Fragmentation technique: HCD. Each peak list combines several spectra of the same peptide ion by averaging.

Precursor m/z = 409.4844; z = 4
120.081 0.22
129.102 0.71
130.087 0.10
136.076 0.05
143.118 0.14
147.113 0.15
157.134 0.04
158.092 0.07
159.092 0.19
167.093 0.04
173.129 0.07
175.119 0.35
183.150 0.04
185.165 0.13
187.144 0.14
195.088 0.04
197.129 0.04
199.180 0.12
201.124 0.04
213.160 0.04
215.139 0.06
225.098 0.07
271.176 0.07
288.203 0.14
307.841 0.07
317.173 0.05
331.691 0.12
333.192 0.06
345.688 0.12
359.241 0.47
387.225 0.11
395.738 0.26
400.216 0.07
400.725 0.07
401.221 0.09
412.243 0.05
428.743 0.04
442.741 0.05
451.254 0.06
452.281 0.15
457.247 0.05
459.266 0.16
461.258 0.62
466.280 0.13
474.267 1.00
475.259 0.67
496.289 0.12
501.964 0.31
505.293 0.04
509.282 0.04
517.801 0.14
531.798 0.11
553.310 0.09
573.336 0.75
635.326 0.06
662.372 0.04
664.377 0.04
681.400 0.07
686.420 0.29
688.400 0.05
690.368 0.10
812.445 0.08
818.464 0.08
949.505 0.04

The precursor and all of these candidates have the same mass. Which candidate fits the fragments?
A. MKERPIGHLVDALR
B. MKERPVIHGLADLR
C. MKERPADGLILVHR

Candidate A: MKERPIGHLVDALR. Counting the matched b and y ions gives 15 for A, 7 for B and 5 for C.

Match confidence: very high
Matched peaks: y_4 = 474.267; y_5 = 573.336; b_8++ = 475.259; y_3 = 359.241; y_1 = 175.119; y_13+++ = 501.964; y_6 = 686.420; y_12+++ = 459.266; y_2 = 288.203; internal LV-CO = 185.165; internal ERPI = 496.289; b_9++ = 531.798; b_7 = 812.445; y_1-NH3 = 158.092; y_2-NH3 = 271.176; y_12++ = 688.400; y_7++ = 412.243; b_8+++ = 317.173; internal LV = 213.160; b_8 = 949.505; internal GH-CO = 167.093; internal GH = 195.088